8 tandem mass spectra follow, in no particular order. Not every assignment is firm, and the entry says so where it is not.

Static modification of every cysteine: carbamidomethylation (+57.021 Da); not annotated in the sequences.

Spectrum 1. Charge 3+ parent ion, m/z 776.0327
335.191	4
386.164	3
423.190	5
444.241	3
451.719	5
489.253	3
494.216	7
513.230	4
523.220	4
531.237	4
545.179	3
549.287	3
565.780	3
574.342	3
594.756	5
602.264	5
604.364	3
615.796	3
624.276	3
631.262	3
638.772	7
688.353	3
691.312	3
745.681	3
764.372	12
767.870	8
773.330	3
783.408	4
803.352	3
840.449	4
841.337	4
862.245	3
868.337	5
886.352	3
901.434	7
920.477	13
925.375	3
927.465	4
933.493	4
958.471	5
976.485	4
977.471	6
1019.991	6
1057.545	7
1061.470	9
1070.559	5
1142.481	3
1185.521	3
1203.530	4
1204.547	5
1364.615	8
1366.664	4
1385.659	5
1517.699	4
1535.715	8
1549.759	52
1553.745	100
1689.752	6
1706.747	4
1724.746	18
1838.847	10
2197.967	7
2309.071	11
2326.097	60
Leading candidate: KCSIIN[+0.9840]SATFAACHSQVDSTK
Probability correct: 95%
Peaks accounted for: 1724.75 = y16; 764.37 = y7; 1061.47 = y9; 2197.97 = y20; 901.43 = y8; 958.47 = b9-H2O; 602.26 = y11^2+; 976.49 = b9; 531.24 = y9^2+; 335.19 = y3; 1203.53 = y11; 1706.75 = y16-H2O; 1185.52 = y11-H2O; 489.25 = b4; 773.33 = b14-NH3^2+; 549.29 = y5

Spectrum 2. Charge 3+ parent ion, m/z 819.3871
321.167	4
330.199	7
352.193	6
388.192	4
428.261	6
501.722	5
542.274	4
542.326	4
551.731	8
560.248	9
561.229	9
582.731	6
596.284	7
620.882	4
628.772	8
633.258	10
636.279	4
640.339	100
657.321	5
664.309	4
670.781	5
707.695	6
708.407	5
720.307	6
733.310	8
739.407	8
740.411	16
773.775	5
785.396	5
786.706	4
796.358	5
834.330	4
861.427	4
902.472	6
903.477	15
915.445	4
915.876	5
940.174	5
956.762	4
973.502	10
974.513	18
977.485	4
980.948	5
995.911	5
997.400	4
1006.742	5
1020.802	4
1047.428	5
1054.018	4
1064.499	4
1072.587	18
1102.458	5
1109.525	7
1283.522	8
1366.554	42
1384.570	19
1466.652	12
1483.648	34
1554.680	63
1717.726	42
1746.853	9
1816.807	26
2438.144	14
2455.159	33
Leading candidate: THIQDN[+0.9840]HDGTYTVAYVPDVPGR
Probability correct: 80%
Competing matches: THIQ[+0.9840]DNHDGTYTVAYVPDVPGR (prob. 15%)
Peaks accounted for, taking the likeliest candidate: 640.34 = y6; 1554.68 = b14; 1717.73 = b15; 1366.55 = b12-H2O; 1483.65 = b13; 1816.81 = b16; 1384.57 = b12; 1072.59 = y10; 973.50 = y9; 633.26 = b11-H2O^2+; 1746.85 = y16; 739.41 = y7; 733.31 = b13-H2O^2+; 1283.52 = b11; 551.73 = b10-H2O^2+; 1109.53 = y20^2+; 428.26 = y4; 902.47 = y8; 352.19 = b3; 1102.46 = b10-H2O; 1064.50 = b19^2+

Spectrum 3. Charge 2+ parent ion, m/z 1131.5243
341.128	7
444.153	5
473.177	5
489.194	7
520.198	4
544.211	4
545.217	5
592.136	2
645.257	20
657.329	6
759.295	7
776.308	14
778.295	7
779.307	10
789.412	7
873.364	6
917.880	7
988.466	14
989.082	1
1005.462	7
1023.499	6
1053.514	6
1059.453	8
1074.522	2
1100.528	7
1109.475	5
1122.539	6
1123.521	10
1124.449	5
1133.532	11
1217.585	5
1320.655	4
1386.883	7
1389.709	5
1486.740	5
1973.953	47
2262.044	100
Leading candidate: CGAPSATMPATAETQEVADQVK
Probability correct: 90%
Peaks accounted for: 2262.04 = precursor; 1973.95 = y19; 645.26 = b7; 776.31 = b8; 873.36 = b9; 1122.54 = precursor-H2O^2+; 473.18 = b5; 1486.74 = y14; 1389.71 = y13; 1217.59 = y11; 544.21 = b6

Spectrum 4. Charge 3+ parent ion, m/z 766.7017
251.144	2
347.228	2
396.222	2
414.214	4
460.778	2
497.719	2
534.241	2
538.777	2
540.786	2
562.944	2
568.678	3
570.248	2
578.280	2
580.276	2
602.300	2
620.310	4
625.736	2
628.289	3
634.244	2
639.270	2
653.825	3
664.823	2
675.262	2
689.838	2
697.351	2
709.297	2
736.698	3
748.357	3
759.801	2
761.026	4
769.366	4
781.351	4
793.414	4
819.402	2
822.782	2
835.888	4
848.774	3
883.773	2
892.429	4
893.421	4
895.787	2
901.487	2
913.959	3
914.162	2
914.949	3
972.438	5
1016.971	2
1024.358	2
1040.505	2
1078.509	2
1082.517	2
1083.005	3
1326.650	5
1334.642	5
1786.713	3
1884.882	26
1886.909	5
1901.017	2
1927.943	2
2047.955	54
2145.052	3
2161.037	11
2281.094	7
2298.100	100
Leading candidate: HLYTLDGGDIINALCFSPNR with a sodium ion in place of a proton (+21.982 Da); the site is not settled
Probability correct: 90%
Peaks accounted for: 2298.10 = precursor; 2047.96 = y18; 1884.88 = y17; 2161.04 = y19; 1334.64 = b12; 835.89 = y15^2+; 414.21 = b3; 620.31 = y5; 892.43 = y16^2+; 761.03 = precursor-NH3^3+; 893.42 = y7; 497.72 = b9^2+; 1078.51 = y9; 602.30 = y5-H2O

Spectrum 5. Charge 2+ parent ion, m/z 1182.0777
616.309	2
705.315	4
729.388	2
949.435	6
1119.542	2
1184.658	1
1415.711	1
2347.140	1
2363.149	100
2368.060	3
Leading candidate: PGLGQYLCNQLGLPFPCLCR
Probability correct: 90%
Peaks accounted for: 2363.15 = precursor; 949.44 = y7; 705.32 = y5; 1119.54 = y9; 729.39 = b7; 616.31 = b6

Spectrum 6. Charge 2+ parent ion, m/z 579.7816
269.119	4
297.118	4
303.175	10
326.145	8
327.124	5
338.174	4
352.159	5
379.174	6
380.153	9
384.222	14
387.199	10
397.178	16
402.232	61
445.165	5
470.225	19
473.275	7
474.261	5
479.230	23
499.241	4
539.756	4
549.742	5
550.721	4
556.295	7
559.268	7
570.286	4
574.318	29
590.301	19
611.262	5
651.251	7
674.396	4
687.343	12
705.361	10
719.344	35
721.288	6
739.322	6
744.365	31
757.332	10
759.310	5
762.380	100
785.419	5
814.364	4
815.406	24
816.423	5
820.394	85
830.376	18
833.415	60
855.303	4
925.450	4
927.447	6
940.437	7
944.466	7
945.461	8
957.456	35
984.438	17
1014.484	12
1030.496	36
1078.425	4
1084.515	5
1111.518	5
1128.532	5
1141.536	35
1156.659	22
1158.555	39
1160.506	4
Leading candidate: GAS[-18.0106]QAGMTAPGTK
Probability correct: 80%
Peaks accounted for: 762.38 = y8; 402.23 = y4; 833.42 = y9; 1158.56 = precursor; 1030.50 = y11; 744.37 = y8-H2O; 574.32 = y6; 815.41 = y9-H2O; 397.18 = b5; 384.22 = y4-H2O; 687.34 = y7-H2O; 705.36 = y7; 757.33 = b9; 380.15 = b5-NH3; 326.15 = b4; 473.28 = y5; 739.32 = b9-H2O; 379.17 = b5-H2O; 1084.52 = y12-NH3

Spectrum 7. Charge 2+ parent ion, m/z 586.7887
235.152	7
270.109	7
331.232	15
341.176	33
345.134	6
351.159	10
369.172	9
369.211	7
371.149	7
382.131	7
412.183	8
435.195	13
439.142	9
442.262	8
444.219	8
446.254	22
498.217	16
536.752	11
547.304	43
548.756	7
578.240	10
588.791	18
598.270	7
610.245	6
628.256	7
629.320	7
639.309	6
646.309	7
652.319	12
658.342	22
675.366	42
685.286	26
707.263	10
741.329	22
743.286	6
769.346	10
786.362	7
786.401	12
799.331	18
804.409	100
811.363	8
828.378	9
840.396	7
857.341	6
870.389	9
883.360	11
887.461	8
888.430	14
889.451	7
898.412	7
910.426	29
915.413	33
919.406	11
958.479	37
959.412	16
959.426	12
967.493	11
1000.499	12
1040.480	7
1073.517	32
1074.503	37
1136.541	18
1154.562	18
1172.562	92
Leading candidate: VDAT[-18.0106]EQTDLAK
Probability correct: 85%
Peaks accounted for: 804.41 = y7; 547.30 = y5; 675.37 = y6; 958.48 = y9; 1073.52 = y10; 446.25 = y4; 658.34 = y6-NH3; 498.22 = b5; 331.23 = y3; 786.40 = y7-H2O; 351.16 = b4-H2O; 369.17 = b4; 412.18 = internal-AT[-18.0106]EQ; 887.46 = y8; 444.22 = y8^2+; 270.11 = internal-DAT[-18.0106]

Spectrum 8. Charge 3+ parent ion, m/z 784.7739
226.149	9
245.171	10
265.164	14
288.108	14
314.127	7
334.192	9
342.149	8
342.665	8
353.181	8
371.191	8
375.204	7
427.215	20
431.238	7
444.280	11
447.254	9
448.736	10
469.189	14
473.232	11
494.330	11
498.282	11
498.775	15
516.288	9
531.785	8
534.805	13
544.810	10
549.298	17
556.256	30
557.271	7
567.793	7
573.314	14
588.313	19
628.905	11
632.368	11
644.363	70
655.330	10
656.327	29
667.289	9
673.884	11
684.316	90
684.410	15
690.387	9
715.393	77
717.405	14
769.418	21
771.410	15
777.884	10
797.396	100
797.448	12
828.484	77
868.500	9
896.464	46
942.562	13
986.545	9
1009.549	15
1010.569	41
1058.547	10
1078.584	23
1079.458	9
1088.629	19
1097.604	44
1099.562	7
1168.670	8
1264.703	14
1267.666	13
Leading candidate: PSELEQIVLSPAFILAAESLPK
Probability correct: 99%
Peaks accounted for: 797.40 = b7; 684.32 = b6; 828.48 = y8; 715.39 = y7; 644.36 = y6; 896.46 = b8; 556.26 = b5; 1078.58 = b10-H2O; 427.22 = b4; 1088.63 = y10; 1009.55 = b9; 573.31 = y5; 444.28 = y4; 544.81 = y10^2+; 667.29 = b6-NH3; 371.19 = internal-LEQ; 353.18 = internal-LEQ-H2O; 314.13 = b3

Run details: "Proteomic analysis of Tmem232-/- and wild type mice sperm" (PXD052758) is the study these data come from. The biological source of the sample is Mus musculus. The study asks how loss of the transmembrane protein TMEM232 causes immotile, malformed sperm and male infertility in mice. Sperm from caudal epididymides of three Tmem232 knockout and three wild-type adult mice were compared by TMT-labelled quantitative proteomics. The digestion used trypsin. The peptides were measured on timsTOF Pro. These are deconvoluted peaks, so an ion of higher charge, the precursor included, can appear at its 1+ m/z.